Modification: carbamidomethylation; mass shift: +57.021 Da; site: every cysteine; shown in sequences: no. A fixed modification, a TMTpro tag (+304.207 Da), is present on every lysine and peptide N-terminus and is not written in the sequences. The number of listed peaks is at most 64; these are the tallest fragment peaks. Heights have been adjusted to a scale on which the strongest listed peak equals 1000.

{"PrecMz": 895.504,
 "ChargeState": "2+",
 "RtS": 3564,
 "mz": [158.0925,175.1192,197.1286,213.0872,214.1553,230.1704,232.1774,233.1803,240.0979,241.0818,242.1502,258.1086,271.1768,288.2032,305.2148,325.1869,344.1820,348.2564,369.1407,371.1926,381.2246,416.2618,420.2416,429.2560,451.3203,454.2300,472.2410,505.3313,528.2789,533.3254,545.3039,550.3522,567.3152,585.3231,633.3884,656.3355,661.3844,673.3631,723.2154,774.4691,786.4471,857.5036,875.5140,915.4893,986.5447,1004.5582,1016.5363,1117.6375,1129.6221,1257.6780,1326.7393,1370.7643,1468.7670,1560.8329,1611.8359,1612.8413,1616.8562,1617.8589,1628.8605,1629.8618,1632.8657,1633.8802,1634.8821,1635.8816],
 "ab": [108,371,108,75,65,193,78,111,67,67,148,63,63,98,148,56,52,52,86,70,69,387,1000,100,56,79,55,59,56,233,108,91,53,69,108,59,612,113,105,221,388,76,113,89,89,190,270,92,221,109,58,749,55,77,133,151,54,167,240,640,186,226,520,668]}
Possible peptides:
1) DLQITEIQEQLR (0.99)
Modified residues: only the fixed ones; Neutral mass: 1788.993 Da; Order not shown by the fragments: none
Peak identities:
- y1, 175.1192
- y2, 288.2032
- y3, 416.2618
- y4, 545.3039
- y5, 673.3631
- y6, 786.4471
- y7, 915.4893
- y8, 1016.5363
- y9, 1129.6221
- y10, 1257.6780
- y11, 1370.7643
- b1, 420.2416
- b2, 533.3254
- b3, 661.3844
- b4, 774.4691
- b5, 875.5140
- b6, 1004.5582
- b7, 1117.6375
- y1-NH3, 158.0925
- y2-NH3, 271.1768
- y4-NH3, 528.2789
- y5-NH3, 656.3355
- b5-H2O, 857.5036
- b6-H2O, 986.5447
- a2, 505.3313
- a3, 633.3884
- internal LQ-CO, 214.1553
- internal QE-H2O, 240.0979
- internal LQ, 242.1502
- internal QE, 258.1086
- internal ITE, 344.1820
- internal EIQ, 371.1926
- internal QITE, 472.2410
- tag ion, 305.2148

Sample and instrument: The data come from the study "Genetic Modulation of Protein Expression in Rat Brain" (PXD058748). The sample was sourced from Rattus norvegicus. Experimental condition: material: whole brain. Proteins were proteolysed with trypsin. Instrument: Orbitrap Fusion, HCD.